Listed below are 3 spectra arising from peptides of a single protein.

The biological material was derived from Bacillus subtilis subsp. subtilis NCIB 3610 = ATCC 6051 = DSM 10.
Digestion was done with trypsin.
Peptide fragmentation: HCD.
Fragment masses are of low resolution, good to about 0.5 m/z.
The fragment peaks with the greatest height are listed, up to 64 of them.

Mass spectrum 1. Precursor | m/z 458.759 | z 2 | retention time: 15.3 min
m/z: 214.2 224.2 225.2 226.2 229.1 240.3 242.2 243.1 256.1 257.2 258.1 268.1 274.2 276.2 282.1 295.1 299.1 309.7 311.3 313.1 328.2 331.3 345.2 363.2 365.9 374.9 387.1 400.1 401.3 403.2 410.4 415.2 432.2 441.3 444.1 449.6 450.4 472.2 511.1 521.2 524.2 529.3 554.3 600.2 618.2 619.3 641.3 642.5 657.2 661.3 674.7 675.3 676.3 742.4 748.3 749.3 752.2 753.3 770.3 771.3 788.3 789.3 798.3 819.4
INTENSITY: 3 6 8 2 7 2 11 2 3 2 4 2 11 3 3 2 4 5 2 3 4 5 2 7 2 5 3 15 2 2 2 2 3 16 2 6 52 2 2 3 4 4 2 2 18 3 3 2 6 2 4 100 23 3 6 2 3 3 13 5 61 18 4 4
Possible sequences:
1. KLGPASSEK: 0.99
Assignments: 675.3 y7 | 788.3 y8 | 676.3 y7 isotope | 618.2 y6 | 789.3 y8 isotope | 770.3 b8 | 242.2 b2 | 225.2 b2-NH3 | 363.2 y3 | 224.2 b2-H2O | 657.2 y7-H2O | 299.1 b3 | 258.1 y2-H2O | 619.3 y6 isotope | 276.2 y2 | 521.2 y5 | 753.3 b8-NH3 | 282.1 b3-NH3 | 432.2 y4-H2O | 641.3 b7 | 214.2 a2 | 554.3 b6

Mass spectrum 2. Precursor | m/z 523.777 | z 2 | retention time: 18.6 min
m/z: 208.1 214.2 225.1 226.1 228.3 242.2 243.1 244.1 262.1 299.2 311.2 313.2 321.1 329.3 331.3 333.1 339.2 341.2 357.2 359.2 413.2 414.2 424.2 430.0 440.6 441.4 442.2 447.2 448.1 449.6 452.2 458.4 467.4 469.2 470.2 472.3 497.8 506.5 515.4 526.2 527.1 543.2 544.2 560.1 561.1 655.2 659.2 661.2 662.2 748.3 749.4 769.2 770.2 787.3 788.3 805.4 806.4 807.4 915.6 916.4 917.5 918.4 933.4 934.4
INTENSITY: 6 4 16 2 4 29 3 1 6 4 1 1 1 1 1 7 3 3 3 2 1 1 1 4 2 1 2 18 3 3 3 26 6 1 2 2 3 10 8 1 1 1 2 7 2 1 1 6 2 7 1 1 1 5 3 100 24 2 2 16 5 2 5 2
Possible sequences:
1. LQGSTINADK: 0.99
Assignments: 805.4 y8 | 242.2 b2 | 458.4 y9-H2O++ | 806.4 y8 isotope | 447.2 y4 | 225.1 b2-NH3 | 916.4 y9-NH3 | 748.3 y7 | 333.1 y3 | 661.2 y6 | 262.1 y2 | 467.4 y9++ | 917.5 y9-NH3 isotope | 933.4 y9 | 787.3 y8-H2O | 299.2 b3 | 214.2 a2 | 448.1 y4 isotope | 662.2 y6 isotope | 934.4 y9 isotope | 749.4 y7 isotope

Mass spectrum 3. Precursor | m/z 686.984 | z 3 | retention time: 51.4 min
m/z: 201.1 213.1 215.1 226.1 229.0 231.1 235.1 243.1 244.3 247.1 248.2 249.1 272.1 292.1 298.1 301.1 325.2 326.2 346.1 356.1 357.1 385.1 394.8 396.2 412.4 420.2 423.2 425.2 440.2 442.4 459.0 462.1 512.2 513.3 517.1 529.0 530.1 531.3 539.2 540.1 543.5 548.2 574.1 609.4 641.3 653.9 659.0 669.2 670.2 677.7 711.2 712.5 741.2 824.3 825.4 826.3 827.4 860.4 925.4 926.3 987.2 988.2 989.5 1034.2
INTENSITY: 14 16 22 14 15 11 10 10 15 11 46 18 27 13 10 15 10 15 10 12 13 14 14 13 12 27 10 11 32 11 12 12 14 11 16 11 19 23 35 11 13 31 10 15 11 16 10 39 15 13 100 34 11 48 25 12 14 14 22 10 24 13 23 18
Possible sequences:
1. DPLNVDSMDFTLYQGDTK: 0.99
Assignments: 711.2 y6 | 824.3 y7 | 248.2 y2 | 539.2 b5 | 440.2 b4 | 548.2 y5 | 420.2 y4 | 825.4 y7 isotope | 987.2 b9 | 925.4 y8 | 213.1 b2 | 326.2 b3 | 988.2 b9 isotope | 540.1 b5 isotope | 741.2 b7 | 231.1 y2-NH3 | 298.1 a3 | 926.3 y8 isotope | 346.1 y3-NH3

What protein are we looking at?
Uncharacterized lipoprotein YcdA (ycdA, O34538).

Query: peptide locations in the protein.
DPLNVDSMDFTLYQGDTK (81-98), LQGSTINADK (111-120), KLGPASSEK (313-321).

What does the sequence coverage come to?
In residues: 37 of 354, or 10%.